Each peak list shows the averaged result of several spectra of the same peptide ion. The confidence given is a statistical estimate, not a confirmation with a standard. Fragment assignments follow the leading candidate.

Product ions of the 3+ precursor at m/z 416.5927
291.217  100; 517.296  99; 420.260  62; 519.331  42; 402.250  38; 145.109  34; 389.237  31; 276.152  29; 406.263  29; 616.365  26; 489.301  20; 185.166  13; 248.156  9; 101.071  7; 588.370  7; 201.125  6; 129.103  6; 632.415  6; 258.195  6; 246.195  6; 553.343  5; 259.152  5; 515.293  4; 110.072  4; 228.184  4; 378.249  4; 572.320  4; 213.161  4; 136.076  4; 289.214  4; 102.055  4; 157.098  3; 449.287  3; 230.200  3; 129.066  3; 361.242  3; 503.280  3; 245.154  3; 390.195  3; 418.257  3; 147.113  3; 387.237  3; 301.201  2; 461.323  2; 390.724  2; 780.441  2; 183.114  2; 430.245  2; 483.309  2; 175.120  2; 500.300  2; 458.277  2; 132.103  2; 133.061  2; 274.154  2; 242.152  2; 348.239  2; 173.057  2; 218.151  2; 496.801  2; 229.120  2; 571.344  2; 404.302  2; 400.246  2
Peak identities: {"291.217": "y1 +K[iTRAQ4plex]", "420.260": "y2 +E", "519.331": "y3 +V", "632.415": "y4 +L", "276.152": "b1 +[iTRAQ4plex]-M", "389.237": "b2 +L", "517.296": "b3 +Q", "616.365": "b4 +V", "402.250": "y2-18", "248.156": "a1", "361.242": "a2", "489.301": "a3", "588.370": "a4", "185.166": "int. VL-28", "201.125": "int. VE-28", "213.161": "int. VL", "229.120": "int. VE", "242.152": "int. LQ", "101.071": "imm Q", "102.055": "imm E", "145.109": "cleaved tag"}
Putative peptide: [iTRAQ4plex]-MLQVLVEK[iTRAQ4plex] [firm, 99%]
Calculated monoisotopic mass: 1246.7563 Da
Order not fixed by the main ion series: none

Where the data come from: organism=Plasmodium falciparum. Fragmentation = HCD.